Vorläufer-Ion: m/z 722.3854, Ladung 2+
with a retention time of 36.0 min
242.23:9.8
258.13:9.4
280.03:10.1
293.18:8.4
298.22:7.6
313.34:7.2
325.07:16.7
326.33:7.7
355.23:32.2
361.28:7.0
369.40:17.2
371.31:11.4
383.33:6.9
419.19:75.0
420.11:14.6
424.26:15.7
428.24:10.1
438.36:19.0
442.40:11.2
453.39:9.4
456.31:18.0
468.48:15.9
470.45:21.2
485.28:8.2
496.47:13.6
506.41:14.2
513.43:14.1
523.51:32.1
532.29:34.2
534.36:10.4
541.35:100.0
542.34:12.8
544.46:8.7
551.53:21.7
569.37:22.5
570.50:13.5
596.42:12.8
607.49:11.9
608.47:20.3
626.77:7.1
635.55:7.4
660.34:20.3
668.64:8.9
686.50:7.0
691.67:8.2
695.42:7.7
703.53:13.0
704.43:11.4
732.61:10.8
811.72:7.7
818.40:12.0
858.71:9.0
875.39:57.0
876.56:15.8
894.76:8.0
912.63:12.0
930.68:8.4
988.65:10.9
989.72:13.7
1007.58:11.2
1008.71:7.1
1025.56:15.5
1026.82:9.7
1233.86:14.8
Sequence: LPSGTLGSAQLPM[Oxidation]R
Certainty: 99%
PTMs: oxidation on M13; Error: +0.8 ppm; Matched intensity: 49%; Cleavages seen: 8 of 13; From protein: Receptor accessory protein 6 (Reep6, D3YTR1); Observed mass: 1442.756 Da; Order not fixed by the main ion series: L1-S3, S8-A9, P12-R14
Peak assignments: 298.22 is b3, 355.23 is b4, 419.19 is y3, 420.11 is y3 isotope, 428.24 is a5, 438.36 is y8++ or b5-H2O, 456.31 is b5, 532.29 is y4, 541.35 is a6, 569.37 is b6, 660.34 is y5, 695.42 is b8-H2O, 818.40 is y7, 875.39 is y8, 876.56 is y8 isotope, 912.63 is b10, 988.65 is y9, 1007.58 is b11-H2O, 1008.71 is b11-H2O isotope, 1025.56 is b11

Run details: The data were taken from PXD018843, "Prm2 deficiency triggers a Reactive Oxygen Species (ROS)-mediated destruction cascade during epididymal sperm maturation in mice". Sample source (organism): Mus musculus. Sperm lysed in RIPA with DTT; SDS-PAGE, lanes cut into 12 fractions, in-gel tryptic digestion; nanoAcquity LC on HSS-T3 C18 column coupled to LTQ Orbitrap Elite; label-free quantification. The protein sample was treated with trypsin for digestion. Spectra were acquired by CID fragmentation; the instrument was LTQ Orbitrap Elite. Low-resolution MS/MS; allow 0.5 m/z on fragment masses.